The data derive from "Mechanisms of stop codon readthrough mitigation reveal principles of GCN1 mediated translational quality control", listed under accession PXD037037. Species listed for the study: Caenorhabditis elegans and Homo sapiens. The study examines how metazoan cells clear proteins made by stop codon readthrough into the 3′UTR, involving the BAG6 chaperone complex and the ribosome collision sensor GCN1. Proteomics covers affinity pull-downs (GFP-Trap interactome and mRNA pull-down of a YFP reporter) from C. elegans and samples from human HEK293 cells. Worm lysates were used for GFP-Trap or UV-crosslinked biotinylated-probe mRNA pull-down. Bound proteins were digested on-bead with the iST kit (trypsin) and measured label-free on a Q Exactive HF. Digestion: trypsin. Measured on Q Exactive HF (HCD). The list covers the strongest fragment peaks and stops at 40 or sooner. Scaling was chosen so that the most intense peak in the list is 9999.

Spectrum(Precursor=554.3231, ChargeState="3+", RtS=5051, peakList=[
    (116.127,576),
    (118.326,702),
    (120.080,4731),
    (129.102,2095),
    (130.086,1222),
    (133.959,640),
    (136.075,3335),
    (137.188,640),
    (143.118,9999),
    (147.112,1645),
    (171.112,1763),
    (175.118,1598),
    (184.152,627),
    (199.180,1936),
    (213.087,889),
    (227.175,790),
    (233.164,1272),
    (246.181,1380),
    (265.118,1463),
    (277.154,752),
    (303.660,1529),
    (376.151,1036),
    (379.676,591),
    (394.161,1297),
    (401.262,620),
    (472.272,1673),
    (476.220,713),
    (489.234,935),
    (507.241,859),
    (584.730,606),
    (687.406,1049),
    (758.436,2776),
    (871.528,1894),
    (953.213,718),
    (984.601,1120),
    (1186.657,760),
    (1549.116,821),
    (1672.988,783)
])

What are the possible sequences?
GIETYLIIASKPEVK
Assignment confidence: 99%
Lower-ranked matches: none

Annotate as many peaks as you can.
| m/z | ion |
|---|---|
| 147.112 | y1 +K |
| 246.181 | y2 +V |
| 472.272 | y4 +PE |
| 687.406 | y6 +SK |
| 758.436 | y7 +A |
| 871.528 | y8 +I |
| 984.601 | y9 +I |
| 171.112 | b2 +GI |
| 129.102 | y1-H2O |
| 130.086 | y1-NH3 |
| 143.118 | a2 |
| 199.180 | internal LI-CO |
| 227.175 | internal LI |
| 265.118 | internal TY |
| 277.154 | internal YL |
| 376.151 | internal ETY-H2O |
| 394.161 | internal ETY |
| 507.241 | internal IETY |
| 136.075 | imm Y |